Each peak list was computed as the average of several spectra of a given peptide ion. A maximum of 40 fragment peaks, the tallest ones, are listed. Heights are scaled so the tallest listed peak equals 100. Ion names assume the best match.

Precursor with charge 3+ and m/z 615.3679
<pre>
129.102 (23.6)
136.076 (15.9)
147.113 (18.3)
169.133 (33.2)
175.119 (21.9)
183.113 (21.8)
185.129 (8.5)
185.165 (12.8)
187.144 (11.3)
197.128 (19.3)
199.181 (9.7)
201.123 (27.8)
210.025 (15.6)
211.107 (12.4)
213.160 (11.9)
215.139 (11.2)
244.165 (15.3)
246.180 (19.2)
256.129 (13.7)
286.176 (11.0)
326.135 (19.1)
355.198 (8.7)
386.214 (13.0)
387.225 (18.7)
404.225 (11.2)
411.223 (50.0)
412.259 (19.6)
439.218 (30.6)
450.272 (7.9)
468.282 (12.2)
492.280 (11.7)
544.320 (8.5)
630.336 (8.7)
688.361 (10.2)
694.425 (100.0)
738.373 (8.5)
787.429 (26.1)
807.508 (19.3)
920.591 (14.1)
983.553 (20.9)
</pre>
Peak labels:
  147.113 y1
  244.165 y2
  412.259 y4
  694.425 y7
  807.508 y8
  920.591 y9
  211.107 b2
  326.135 b3
  439.218 b4
  129.102 y1-H2O
  183.113 a2
  411.223 a4
  286.176 internal-TAL
  387.225 internal-TTAL
Possible sequences:
- E[Glu->pyro-Glu]VDIIVTTALIPGKPAPK 0.99
Molecular formula: C86H146N20O24
Theoretical neutral mass: 1843.0819 Da
Intensity explained: 50%
Protein: NAD(P) transhydrogenase subunit alpha (pntA, P07001)
Stretches of unproven order: E1-V2, I5-A9, P12-K14, P15-A16

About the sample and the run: Organism of origin: Escherichia coli. Tandem mass spectra were obtained by HCD.